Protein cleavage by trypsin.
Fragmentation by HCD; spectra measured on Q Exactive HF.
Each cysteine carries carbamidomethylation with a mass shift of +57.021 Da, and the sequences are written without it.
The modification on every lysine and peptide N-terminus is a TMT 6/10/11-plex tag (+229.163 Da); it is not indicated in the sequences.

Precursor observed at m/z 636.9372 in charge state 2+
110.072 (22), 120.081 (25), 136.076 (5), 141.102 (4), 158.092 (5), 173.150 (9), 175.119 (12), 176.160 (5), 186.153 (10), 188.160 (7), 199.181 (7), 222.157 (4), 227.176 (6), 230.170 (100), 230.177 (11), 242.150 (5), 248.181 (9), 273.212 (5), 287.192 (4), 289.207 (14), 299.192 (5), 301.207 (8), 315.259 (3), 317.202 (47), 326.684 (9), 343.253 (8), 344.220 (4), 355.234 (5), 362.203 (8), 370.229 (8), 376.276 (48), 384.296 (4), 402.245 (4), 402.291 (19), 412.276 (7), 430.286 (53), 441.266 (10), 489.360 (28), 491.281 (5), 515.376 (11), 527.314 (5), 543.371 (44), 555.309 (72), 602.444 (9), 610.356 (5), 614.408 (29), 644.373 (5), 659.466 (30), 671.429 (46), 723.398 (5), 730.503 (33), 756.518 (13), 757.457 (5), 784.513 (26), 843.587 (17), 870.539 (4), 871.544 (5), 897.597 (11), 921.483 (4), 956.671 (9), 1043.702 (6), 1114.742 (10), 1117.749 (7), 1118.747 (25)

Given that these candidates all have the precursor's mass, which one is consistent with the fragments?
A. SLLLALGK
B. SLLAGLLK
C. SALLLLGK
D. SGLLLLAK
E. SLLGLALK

(B)

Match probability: 99%
Fragment assignments: 376.276 -> y1; 489.360 -> y2; 602.444 -> y3; 659.466 -> y4; 730.503 -> y5; 843.587 -> y6; 956.671 -> y7; 317.202 -> b1; 430.286 -> b2; 543.371 -> b3; 614.408 -> b4; 671.429 -> b5; 784.513 -> b6; 897.597 -> b7; 412.276 -> b2-H2O; 289.207 -> a1; 402.291 -> a2; 515.376 -> a3; 756.518 -> a6; 199.181 -> LL-CO internal; 227.176 -> LL internal; 242.150 -> LAG internal; 355.234 -> LLAG internal; 230.170 -> whole tag